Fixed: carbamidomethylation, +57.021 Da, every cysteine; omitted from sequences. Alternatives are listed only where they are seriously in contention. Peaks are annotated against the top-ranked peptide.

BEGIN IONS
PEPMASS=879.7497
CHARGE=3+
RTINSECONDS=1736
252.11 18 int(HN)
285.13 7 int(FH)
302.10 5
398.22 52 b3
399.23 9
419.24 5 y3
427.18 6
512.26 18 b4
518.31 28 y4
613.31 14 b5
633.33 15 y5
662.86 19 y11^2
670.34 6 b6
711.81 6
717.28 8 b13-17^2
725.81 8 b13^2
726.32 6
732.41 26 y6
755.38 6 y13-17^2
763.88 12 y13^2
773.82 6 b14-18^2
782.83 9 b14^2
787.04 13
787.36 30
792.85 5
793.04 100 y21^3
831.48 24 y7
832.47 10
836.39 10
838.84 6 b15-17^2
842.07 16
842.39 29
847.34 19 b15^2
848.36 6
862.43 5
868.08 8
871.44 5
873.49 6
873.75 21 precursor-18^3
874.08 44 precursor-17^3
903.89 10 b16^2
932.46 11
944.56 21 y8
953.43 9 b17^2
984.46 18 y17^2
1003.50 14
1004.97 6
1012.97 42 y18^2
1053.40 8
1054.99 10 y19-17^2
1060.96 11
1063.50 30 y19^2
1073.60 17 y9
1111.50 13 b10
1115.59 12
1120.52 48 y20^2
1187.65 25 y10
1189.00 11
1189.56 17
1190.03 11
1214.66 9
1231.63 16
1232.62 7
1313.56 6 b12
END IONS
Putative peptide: IFHNTGPDNDSDHNELVVDVLMR
Estimated probability: 0.99
Mods: none
Molecular formula: C112H173N33O39S
Bonds covered: 15 of 22
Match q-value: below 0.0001
Organism: Myxococcus xanthus
Residues whose order the peaks leave open: I1-F2, P7-D10, S11-D12, L21-R23

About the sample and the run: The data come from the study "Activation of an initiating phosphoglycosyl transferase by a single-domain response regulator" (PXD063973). Sample from Myxococcus xanthus DK 1622. Sample details: strain: DK1622 background; material: cells. Digest: trypsin. Instrument used: Orbitrap Exploris 480. Fragmentation used: HCD.